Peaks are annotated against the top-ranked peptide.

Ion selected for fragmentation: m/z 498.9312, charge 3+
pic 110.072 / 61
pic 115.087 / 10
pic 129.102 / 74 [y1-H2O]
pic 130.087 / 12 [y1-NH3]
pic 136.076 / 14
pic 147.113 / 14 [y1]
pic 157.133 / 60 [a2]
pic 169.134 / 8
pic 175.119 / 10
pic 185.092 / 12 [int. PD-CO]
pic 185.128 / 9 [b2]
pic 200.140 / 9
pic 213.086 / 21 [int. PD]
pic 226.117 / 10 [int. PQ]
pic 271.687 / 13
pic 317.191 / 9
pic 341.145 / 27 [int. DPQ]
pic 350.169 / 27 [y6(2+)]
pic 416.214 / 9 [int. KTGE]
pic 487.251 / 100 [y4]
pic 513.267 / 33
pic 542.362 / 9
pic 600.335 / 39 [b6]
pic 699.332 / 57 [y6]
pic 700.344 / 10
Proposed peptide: AIKTGEPVPDPQDK [90%]
Modified residues: none; Chemical formula: C65H107N17O23; Calculated mass: 1493.7726 Da; Precursor mass error: -0.5 ppm; Bonds covered: 5 of 13; Protein: Peptidyl-prolyl cis-trans isomerase (CCNA_01653, A0A0H3C9Y1); Protein positions: 209-222

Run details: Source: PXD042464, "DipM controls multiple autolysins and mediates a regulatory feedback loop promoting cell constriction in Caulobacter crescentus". Derived from Caulobacter vibrioides. Experimental condition: strain: NA1000 derivative; material: cells; extract: anti-FLAG co-immunoprecipitation after formaldehyde crosslinking. Proteins were digested with trypsin. Fragment spectra were generated by HCD and measured on Q Exactive Plus.